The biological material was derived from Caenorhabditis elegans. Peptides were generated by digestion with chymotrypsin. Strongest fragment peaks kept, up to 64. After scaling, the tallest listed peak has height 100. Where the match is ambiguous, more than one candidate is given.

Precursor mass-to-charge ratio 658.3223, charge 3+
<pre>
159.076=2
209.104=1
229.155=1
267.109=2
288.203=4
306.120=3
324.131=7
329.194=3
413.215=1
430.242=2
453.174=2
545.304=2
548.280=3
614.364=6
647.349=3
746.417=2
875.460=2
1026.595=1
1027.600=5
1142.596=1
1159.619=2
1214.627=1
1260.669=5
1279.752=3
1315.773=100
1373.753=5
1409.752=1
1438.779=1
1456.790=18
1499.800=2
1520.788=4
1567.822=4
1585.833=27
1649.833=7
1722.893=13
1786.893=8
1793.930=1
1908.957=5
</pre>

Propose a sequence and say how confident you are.
DAHEM(ox)ITQREVVSQRAS (prob. 99%)

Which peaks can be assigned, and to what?
548.28 [y5]; 647.35 [y6]; 746.42 [y7]; 875.46 [y8]; 1159.62 [y10]; 1260.67 [y11]; 1373.75 [y12]; 1520.79 [y13]; 1649.83 [y14]; 1786.89 [y15]; 324.13 [b3]; 453.17 [b4]; 1142.60 [y10-17]; 1456.79 [y13-64]; 1585.83 [y14-64]; 1722.89 [y15-64]; 1793.93 [y16-64]; 306.12 [b3-18]; 159.08 [a2]

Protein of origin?
Mitochondrial prohibitin complex protein 1 (phb-1, Q9BKU4), residues 138 to 154.

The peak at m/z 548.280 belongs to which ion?
m/z 548.280 = y5; the last 5 residues (SQRAS), charge 1+.

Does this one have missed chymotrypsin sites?
None were missed.